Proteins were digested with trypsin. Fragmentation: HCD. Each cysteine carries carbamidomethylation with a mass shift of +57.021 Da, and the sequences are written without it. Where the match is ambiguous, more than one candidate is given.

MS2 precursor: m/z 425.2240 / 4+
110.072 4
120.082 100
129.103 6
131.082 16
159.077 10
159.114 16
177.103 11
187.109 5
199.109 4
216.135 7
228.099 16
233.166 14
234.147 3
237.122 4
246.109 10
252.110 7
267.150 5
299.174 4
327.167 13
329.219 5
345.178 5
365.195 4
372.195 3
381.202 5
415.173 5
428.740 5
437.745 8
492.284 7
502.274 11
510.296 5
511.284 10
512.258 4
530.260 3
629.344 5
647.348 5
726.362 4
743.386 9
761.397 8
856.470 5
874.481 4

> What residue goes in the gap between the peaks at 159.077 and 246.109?
Delta = 87.032; match: serine (S) (residue mass 87.032).

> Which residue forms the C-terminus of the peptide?
Lysine [K].

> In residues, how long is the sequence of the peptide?
The peptide has 15 residues.

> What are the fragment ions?
120.082 immonium F, 131.082 a2+, 159.114 int SV-CO, 228.099 b3-H2O+, 327.167 b4-H2O+, 502.274 y8-H2O++, 511.284 y8++, 159.077 b2+, 246.109 b3+, 743.386 y6-H2O+, 761.397 y6+, 437.745 y7++, 216.135 y2-H2O+, 492.284 y4-H2O+, 252.110 int NH, 129.103 y1-H2O+, 647.348 y5+, 381.202 y6++, 345.178 b4+, 428.740 y7-H2O++, 415.173 int NHY, 187.109 int SV, 629.344 y5-H2O+, 510.296 y4+, 329.219 y3-H2O+, 856.470 y7-H2O+, 365.195 int LNH, 874.481 y7+, 110.072 immonium H, 530.260 b6+, 372.195 y6-H2O++, 234.147 y2+

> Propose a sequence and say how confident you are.
SASVQGFFLNHYLSK
Confidence: 99%

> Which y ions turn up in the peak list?
y2, y4, y5, y6, y7 and y8.

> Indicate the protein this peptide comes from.
Prostaglandin reductase 3 (PTGR3, Q8N4Q0), residues 297 to 311.